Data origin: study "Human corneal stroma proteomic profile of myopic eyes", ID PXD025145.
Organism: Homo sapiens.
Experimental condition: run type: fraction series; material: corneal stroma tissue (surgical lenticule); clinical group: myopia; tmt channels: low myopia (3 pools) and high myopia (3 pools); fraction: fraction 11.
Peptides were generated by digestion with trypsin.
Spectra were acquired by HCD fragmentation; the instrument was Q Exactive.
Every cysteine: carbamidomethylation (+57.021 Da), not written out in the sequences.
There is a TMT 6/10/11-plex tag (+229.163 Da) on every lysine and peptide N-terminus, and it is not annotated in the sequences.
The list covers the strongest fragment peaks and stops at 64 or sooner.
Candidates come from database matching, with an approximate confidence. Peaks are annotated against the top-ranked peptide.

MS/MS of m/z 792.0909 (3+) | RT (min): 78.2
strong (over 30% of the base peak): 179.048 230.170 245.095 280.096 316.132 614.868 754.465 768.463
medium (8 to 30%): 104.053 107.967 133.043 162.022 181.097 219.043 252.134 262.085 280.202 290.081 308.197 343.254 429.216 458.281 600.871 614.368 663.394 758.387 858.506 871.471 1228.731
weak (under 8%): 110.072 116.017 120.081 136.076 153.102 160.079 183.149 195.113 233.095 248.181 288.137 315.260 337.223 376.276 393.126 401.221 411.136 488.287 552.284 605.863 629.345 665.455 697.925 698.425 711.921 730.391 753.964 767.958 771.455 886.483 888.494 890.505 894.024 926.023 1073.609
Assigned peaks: 179.048 y1, 280.096 y2, 411.136 y3, 343.254 b1, 458.281 b2, 629.345 b4, 758.387 b5, 871.471 b6, 1228.731 b7, 614.868 b7 2+, 663.394 b8 2+, 711.921 b9 2+, 768.463 b10 2+, 890.505 b12 2+, 926.023 b13 2+, 262.085 y2-H2O, 393.126 y3-H2O, 605.863 b7-H2O 2+, 315.260 a1, 730.391 a5, 195.113 int(PP), 233.095 int(MT), 245.095 int(PM(ox)), 308.197 int(PPI), 316.132 int(PM(ox)A), 429.216 int(IPM(ox)A), 552.284 int(PPIPM(ox)), 665.455 int(IKPP), 104.053 imm. M, 133.043 imm. C(cam), 230.170 intact tag
Proposed sequence: LDGNEIKPPIPM(ox)ALMTC
Confidence: medium
Other contenders: LDGNEIKPPIP(ox)MALMTC (very low)
Too few site-determining ions to place the modification firmly.
Measured neutral mass: 2373.251 Da